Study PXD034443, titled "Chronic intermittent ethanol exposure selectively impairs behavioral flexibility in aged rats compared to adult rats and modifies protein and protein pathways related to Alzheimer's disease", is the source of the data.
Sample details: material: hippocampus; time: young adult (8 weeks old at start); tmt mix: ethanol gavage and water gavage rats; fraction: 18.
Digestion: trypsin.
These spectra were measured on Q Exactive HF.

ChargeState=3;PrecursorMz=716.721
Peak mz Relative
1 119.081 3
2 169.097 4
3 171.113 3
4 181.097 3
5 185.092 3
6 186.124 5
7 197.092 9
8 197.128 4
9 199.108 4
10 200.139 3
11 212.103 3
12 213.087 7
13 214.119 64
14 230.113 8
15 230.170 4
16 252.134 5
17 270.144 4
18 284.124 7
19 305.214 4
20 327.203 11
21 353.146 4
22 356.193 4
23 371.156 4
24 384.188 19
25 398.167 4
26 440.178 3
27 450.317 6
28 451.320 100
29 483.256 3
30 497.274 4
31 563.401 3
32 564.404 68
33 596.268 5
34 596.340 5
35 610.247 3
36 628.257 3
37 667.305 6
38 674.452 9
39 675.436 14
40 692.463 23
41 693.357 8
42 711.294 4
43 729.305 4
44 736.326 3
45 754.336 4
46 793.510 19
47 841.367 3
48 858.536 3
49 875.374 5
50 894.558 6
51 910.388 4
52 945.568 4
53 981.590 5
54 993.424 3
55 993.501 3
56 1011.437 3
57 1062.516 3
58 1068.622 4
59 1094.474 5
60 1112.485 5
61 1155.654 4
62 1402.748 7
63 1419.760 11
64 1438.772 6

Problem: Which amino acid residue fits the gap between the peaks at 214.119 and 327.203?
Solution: A residue mass of 113.084, that of leucine or isoleucine (L/I), matches the observed gap of 113.084.

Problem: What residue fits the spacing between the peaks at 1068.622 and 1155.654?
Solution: A gap of 87.032 fits serine (S), residue mass 87.032.

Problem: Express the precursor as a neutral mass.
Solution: In daltons, 2147.141, from (m/z − 1.00728) × 3.

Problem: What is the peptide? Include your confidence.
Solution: VNLPTANPDASSSTTQIK(+304.21)
Chance of being right: 0.99

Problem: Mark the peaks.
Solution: [(171.113, "internal PT-28"), (181.097, "internal PT-18"), (185.092, "internal PD-28"), (186.124, "a2"), (197.092, "b2-17"), (199.108, "internal PT"), (212.103, "internal NP"), (213.087, "internal PD"), (214.119, "b2"), (230.113, "internal TQ"), (252.134, "internal PTA-18"), (270.144, "internal PTA"), (284.124, "internal PDA"), (305.214, "whole tag"), (327.203, "b3"), (371.156, "internal PDAS"), (384.188, "internal PTAN"), (398.167, "internal ANPD"), (451.320, "y1"), (564.404, "y2"), (596.268, "internal PTANPD"), (596.340, "b6"), (674.452, "y3-18"), (675.436, "y3-17"), (692.463, "y3"), (693.357, "b7-17"), (793.510, "y4"), (894.558, "y5"), (981.590, "y6"), (993.501, "b10"), (1062.516, "b11-18"), (1068.622, "y7"), (1155.654, "y8"), (1438.772, "y11")]